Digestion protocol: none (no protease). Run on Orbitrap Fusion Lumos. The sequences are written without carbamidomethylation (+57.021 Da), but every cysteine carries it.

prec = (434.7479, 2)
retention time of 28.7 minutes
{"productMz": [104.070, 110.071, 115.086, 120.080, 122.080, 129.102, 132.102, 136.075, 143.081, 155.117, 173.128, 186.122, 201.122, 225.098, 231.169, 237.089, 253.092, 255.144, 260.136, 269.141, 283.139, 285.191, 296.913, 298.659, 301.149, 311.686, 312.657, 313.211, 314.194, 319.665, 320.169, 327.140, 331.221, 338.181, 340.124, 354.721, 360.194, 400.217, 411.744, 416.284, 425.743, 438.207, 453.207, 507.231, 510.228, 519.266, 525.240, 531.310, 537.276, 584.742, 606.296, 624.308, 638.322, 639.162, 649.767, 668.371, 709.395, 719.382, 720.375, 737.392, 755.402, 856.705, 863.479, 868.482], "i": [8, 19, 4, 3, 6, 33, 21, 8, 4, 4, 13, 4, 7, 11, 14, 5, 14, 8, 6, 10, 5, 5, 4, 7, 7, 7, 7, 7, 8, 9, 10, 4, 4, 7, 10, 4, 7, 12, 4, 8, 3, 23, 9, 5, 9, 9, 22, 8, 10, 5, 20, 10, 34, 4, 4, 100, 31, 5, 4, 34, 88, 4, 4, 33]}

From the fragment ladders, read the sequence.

Taking the precursor at m/z 434.7479 with its charge of 2+, we get a neutral mass of 867.481 Da.

y series, C-terminal end first, starting from the mass of water plus a proton (19.018):
y1 132.102: +113.084 = L/I
y2 231.169: +99.067 = V
y4 416.284: +185.115 = possibly G + K
y5 531.310: +115.026 = D
y6 668.371: +137.061 = H
y7 755.402: +87.031 = S
The gap from the last y ion to the whole peptide (MH+) is 113.09, which corresponds to L/I

For the b series, read from the N-terminus and start from a proton (1.007):
b2 201.122: +200.115 = possibly L/I + S, or T + V
b3 338.181: +137.059 = H
b4 453.207: +115.026 = D
b5 510.228: +57.021 = G
b6 638.322: +128.094 = K
b7 737.392: +99.070 = V
Subtract the last b ion from the whole peptide (MH+, less water): 113.09 = L/I

Match: LSHDGKVL, calculated mass 867.481 Da. The steps do not tell L from I, so the letters chosen there are not shown by the ladders.

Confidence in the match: very strong, 99%
Annotated peaks: imm. H = 110.071, y1 = 132.102, a2 = 173.128, int(GK) = 186.122, b2 = 201.122, int(SH) = 225.098, y2 = 231.169, int(HD) = 253.092, int(GKV) = 285.191, int(DGK) = 301.149, b6^2 = 319.665, b3-H2O = 320.169, b3 = 338.181, int(SHD) = 340.124, b7-H2O^2 = 360.194, int(DGKV) = 400.217, y4 = 416.284, parent-H2O^2 = 425.743, int(HDGK) = 438.207, b4 = 453.207, b5 = 510.228, y5 = 531.310, b6 = 638.322, y6 = 668.371, a7 = 709.395, b7-H2O = 719.382, b7 = 737.392, y7 = 755.402, parent = 868.482